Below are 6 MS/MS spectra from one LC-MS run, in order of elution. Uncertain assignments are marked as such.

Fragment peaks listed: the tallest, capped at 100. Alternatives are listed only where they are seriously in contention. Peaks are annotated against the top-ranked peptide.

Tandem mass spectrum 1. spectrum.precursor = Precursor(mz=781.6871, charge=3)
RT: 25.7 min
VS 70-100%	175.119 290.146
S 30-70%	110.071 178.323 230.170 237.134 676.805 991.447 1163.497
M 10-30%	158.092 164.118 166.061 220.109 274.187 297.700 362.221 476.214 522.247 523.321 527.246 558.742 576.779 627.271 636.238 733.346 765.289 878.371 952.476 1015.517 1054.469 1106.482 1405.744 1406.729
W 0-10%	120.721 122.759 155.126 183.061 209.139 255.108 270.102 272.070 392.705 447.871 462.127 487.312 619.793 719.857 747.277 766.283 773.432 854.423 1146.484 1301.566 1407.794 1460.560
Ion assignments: y1 = 175.12, y2 = 290.15, y4 = 476.21, y5 = 636.24, y6 = 765.29, y7 = 878.37, y8 = 991.45, y9 = 1106.48, y10 = 1163.50, y12 = 1460.56, b2 = 237.13, b3^2 = 297.70, b4^2 = 362.22, b6^2 = 522.25, b9^2 = 676.81, b10^2 = 733.35, b12^2 = 854.42, y1-17 = 158.09, y6-18 = 747.28, y10-17 = 1146.48, a2 = 209.14, int C[Carbamidomethyl]ADD = 462.13, immonium H = 110.07, intact tag = 230.17
Best hit: VHK[TMT6plex]EC[Carbamidomethyl]C[Carbamidomethyl]HGDLLEC[Carbamidomethyl]ADDR (99%)
Modified residues: a TMT 6/10/11-plex tag on K3, carbamidomethylation on C5, carbamidomethylation on C6 and carbamidomethylation on C13
Chemical formula: C91[13C]4H152N29[15N]O33S3
Source protein: Albumin (ALB, P02769)

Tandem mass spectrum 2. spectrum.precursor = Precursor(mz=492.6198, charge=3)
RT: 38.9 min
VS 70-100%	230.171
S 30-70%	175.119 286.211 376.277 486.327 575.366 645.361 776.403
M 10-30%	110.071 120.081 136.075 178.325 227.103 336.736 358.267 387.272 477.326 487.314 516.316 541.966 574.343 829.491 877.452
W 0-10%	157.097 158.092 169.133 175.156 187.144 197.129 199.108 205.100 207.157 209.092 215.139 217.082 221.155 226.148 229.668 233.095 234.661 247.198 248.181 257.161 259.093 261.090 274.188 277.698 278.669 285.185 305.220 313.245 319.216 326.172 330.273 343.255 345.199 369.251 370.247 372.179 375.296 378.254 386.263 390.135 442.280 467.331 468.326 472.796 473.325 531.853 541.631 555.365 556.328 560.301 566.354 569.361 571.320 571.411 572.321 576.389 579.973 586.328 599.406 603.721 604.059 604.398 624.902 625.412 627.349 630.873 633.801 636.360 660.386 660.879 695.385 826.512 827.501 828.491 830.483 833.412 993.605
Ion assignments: y1 = 175.12, y2 = 274.19, y3 = 387.27, y4 = 516.32, y5 = 645.36, y6 = 776.40, y7 = 877.45, b2 = 486.33, b3 = 599.41, y1-17 = 158.09, y2-17 = 257.16, y3-17 = 370.25, y5-18 = 627.35, b2-18^2 = 234.66, a1 = 330.27, a3 = 571.41, int EEL = 372.18, int MEE = 390.14, intact tag = 230.17
Best hit: K[TMT6plex]QITMEELVR (75%); [TMT6plex]-KQITMEELVR (25%)
Source protein: Plectin (PLEC, Q15149)

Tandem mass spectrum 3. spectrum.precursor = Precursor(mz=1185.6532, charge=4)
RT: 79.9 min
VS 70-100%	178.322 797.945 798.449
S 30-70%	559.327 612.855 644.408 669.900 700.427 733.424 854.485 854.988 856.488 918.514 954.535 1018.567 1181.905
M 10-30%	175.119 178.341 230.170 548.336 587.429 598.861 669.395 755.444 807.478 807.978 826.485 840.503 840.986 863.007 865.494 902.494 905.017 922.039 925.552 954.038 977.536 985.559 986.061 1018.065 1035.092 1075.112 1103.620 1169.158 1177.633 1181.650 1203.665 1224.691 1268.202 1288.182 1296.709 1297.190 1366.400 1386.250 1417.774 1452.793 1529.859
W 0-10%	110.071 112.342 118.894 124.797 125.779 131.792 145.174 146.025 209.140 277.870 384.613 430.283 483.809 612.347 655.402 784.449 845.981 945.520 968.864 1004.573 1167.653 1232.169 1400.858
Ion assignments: y1 = 175.12, y6 = 644.41, y8 = 856.49, y11^2 = 700.43, y13^2 = 807.48, y16^2 = 985.56, y17^2 = 1035.09, y18^2 = 1103.62, y19^2 = 1167.65, y20^2 = 1232.17, b1 = 587.43, b4^2 = 483.81, b5^2 = 548.34, b6 = 1224.69, b6^2 = 612.86, b7^2 = 669.40, b8^2 = 733.42, b9^2 = 797.95, b10^2 = 854.49, b11^2 = 918.51, b12^2 = 954.04, b13^2 = 1018.07, y9-17^2 = 598.86, b10-17^2 = 845.98, b12-17^2 = 945.52, immonium H = 110.07, intact tag = 230.17, b7^2 M+1 = 669.90, b9^2 M+1 = 798.45, y13^2 M+1 = 807.98, b10^2 M+1 = 854.99, b12^2 M+1 = 954.54, y16^2 M+1 = 986.06, b13^2 M+1 = 1018.57
Best hit: [TMT6plex]-K[TMT6plex]LHEEEIQELQAQIQEQHVQIDVDVSK[TMT6plex]PDLTAALR at M+1 (60%); [TMT6plex]-K[TMT6plex]LHEEEIQELQAQIQ[Deamidated]EQHVQIDVDVSK[TMT6plex]PDLTAALR (20%); [TMT6plex]-K[TMT6plex]LHEEEIQELQAQ[Deamidated]IQEQHVQIDVDVSK[TMT6plex]PDLTAALR (5%); none of these (15%)
Source protein: Vimentin (VIM, P08670)

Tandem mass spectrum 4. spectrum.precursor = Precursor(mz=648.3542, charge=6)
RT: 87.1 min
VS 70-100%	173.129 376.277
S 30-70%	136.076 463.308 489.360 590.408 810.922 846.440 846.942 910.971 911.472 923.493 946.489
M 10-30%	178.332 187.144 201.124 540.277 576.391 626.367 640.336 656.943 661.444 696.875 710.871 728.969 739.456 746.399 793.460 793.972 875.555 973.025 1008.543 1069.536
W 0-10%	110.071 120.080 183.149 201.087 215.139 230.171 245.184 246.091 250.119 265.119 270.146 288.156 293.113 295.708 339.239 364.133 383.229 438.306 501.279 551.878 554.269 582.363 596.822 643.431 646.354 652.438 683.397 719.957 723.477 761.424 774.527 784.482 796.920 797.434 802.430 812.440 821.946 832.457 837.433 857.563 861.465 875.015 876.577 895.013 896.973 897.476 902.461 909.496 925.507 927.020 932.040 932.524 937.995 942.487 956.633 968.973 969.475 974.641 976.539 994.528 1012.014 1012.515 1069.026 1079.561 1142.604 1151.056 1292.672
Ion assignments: y1 = 376.28, y2 = 489.36, y2^2 = 245.18, y3 = 590.41, y3^2 = 295.71, y4 = 661.44, y5 = 774.53, b15^2 = 927.02, y4-18 = 643.43, immonium H = 110.07, immonium F = 120.08, immonium Y = 136.08, intact tag = 230.17
Best hit: [TMT6plex]-MLRDQSAVVVQGLPEGVAFQHPENYDLATLK[TMT6plex] at M+1 (35%); none of these (65%)

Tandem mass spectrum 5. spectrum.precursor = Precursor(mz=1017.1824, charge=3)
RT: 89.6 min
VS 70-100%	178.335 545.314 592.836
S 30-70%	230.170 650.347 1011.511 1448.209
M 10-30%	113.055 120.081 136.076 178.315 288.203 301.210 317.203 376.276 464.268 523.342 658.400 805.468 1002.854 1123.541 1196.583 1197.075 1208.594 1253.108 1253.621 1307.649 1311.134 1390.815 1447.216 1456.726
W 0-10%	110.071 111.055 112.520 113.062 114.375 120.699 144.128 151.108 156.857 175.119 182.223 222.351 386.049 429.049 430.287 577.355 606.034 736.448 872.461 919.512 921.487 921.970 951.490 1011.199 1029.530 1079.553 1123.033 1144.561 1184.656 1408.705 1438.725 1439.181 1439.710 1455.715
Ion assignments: y1 = 376.28, y2 = 523.34, y4 = 736.45, y7 = 1184.66, y7^2 = 592.84, y8^2 = 650.35, y13^2 = 921.49, y16^2 = 1123.03, y17^2 = 1196.58, y18^2 = 1253.11, b1 = 317.20, b2 = 430.29, b3 = 545.31, b4 = 658.40, b5 = 805.47, b6 = 919.51, b7 = 1079.55, b8 = 1208.59, b9 = 1307.65, b10 = 1408.71, p-18^3 = 1011.20, p-17^3 = 1011.51, immonium F = 120.08, immonium Y = 136.08, intact tag = 230.17, y16^2 M+1 = 1123.54, y17^2 M+1 = 1197.08
Best hit: [TMT6plex]-SLDLFNC[Carbamidomethyl]EVTNLN[Deamidated]DYRENVFK[TMT6plex] (75%); [TMT6plex]-SLDLFNC[Carbamidomethyl]EVTN[Deamidated]LNDYRENVFK[TMT6plex] (20%)
Source protein: Acidic leucine-rich nuclear phosphoprotein 32 family member A (ANP32A, P39687)

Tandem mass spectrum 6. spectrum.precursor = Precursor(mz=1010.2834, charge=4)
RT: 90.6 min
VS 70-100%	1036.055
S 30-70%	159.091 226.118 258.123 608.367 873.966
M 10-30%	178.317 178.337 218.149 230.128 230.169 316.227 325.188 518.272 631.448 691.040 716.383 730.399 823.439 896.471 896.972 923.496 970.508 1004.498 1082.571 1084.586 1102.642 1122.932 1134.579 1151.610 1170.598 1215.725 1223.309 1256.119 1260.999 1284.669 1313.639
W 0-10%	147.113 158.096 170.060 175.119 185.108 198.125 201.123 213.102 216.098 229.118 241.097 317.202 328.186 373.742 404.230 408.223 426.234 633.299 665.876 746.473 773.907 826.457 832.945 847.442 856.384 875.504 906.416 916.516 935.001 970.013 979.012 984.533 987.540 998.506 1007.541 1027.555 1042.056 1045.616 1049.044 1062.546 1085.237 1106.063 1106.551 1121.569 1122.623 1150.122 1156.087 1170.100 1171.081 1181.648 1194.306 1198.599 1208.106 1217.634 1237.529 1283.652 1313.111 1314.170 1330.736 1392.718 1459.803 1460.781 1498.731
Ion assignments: y1 = 175.12, y3 = 631.45, y3^2 = 316.23, y4 = 746.47, y4^2 = 373.74, y5 = 875.50, y7 = 1045.62, y8 = 1102.64, y9 = 1215.73, y9^2 = 608.37, y10 = 1330.74, y10^2 = 665.88, y11 = 1459.80, y11^2 = 730.40, y12^2 = 823.44, y13^2 = 873.97, y14^2 = 923.50, y15^2 = 987.54, y16^2 = 1036.06, y16^3 = 691.04, y18^2 = 1150.12, y27^3 = 1084.59, y28^3 = 1122.62, y29^3 = 1151.61, y30^3 = 1194.31, y31^3 = 1223.31, y32^3 = 1261.00, y33^3 = 1284.67, b2 = 258.12, y15-17^2 = 979.01, y16-17^2 = 1027.56, a2 = 230.13, int PQ-28 = 198.13, int LS = 201.12, int SQ = 216.10, int PQ = 226.12, int VE = 229.12, int VPQ = 325.19, int VVE = 328.19, int PQVT = 426.23, immonium W = 159.09, intact tag = 230.17
Best hit: WALSQSNPSALRETVVEVPQVTWEDIGGLEDVK[TMT6plex]R (99%)
Modified residues: a TMT 6/10/11-plex tag on K33
Chemical formula: C176[13C]4H286N47[15N]O57
Source protein: Transitional endoplasmic reticulum ATPase (VCP, P55072)

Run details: The sample was taken from Homo sapiens. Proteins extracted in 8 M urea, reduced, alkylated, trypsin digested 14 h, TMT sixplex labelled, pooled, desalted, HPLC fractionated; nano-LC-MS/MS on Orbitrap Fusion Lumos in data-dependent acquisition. Recorded for this sample: material: cultured cells. Enzyme: trypsin. Spectra were acquired by HCD fragmentation; the instrument was Orbitrap Fusion Lumos.